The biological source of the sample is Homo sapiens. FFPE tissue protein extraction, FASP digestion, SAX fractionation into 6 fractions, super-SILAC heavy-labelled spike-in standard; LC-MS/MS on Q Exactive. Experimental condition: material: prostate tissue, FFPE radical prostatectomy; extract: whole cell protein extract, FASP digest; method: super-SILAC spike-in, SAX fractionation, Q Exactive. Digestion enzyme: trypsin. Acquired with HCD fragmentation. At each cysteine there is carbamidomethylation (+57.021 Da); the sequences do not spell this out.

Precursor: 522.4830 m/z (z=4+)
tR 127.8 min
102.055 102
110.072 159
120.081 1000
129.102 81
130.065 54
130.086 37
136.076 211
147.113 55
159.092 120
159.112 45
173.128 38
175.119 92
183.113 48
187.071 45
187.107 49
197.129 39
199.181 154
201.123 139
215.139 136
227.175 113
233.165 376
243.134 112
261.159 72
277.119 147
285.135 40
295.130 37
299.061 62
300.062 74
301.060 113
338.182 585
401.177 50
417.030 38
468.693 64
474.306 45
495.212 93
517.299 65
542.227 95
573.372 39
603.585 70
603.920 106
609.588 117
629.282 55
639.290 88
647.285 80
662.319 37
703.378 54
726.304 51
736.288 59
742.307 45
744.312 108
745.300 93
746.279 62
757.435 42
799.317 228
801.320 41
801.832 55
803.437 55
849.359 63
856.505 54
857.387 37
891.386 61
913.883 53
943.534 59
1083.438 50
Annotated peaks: 175.119: y1 +R; 338.182: y2 +Y; 639.290: y4 +WD; 799.317: y5 +C; 468.693: y6++ +H; 1083.438: y7 +F; 542.227: y7++; 742.307: y10++ +ERN[Deamidated]; 495.212: y10+++; 849.359: y12++ +VD; 913.883: y13++ +E; 609.588: y13+++; 647.285: y14+++ +L; 261.159: b2 +FL; 233.165: a2; 215.139: LE-CO internal; 243.134: LE internal; 285.135: FH internal; 401.177: DER internal; 102.055: imm E; 110.072: imm H; 120.081: imm F; 136.076: imm Y; 159.092: imm W
Leading candidate: FLEVDERN[Deamidated]FHCWDYR (0.99)
Modified residues: deamidation on N8; Monoisotopic mass: 2085.9003 Da; Error: +1.2 ppm; Explained intensity: 61%; Protein match: Geranylgeranyl transferase type-2 subunit alpha (RABGGTA, Q92696); Protein positions: 135-149; Organism: Homo sapiens; Neutral mass: 2085.903 Da